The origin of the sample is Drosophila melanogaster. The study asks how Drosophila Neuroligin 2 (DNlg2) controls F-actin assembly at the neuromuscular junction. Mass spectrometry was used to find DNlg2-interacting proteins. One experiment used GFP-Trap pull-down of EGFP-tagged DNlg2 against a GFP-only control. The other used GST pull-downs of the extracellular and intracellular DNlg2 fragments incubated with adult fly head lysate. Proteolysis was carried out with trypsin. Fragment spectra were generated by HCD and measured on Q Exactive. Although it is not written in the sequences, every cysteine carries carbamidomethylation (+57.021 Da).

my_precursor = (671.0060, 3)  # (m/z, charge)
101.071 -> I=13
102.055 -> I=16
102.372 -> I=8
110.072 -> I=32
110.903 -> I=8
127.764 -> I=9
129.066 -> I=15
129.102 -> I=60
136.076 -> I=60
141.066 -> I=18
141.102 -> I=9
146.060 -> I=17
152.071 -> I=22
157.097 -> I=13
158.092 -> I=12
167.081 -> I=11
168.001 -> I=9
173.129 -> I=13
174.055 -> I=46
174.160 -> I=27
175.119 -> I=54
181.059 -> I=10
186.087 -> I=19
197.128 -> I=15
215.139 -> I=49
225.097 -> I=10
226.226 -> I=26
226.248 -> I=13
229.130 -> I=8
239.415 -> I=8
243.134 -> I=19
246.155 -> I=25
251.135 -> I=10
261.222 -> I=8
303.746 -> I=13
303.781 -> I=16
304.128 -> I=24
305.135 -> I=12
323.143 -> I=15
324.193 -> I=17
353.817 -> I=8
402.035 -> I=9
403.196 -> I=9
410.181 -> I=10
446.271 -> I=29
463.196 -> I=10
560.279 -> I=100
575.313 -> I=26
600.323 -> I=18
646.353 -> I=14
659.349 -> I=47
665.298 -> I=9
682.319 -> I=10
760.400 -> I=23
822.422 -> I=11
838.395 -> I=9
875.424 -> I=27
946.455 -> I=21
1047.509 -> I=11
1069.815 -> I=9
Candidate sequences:
- ELVGYTVTTTADNAETGLR - 0.99
Theoretical neutral mass: 2009.9906 Da
Bonds covered: 9 of 18
Protein: AT02348p (UQCR-C2, Q9VV75)
Residues: 111-129
Neutral mass: 2009.996 Da
Explained peaks: 175.119 (y1 +R) | 446.271 (y4 +TGL) | 575.313 (y5 +E) | 646.353 (y6 +A) | 760.400 (y7 +N) | 875.424 (y8 +D) | 946.455 (y9 +A) | 1047.509 (y10 +T) | 243.134 (b2 +EL) | 158.092 (y1-NH3) | 324.193 (b3-H2O) | 102.055 (a1) | 215.139 (a2) | 136.076 (imm. Y)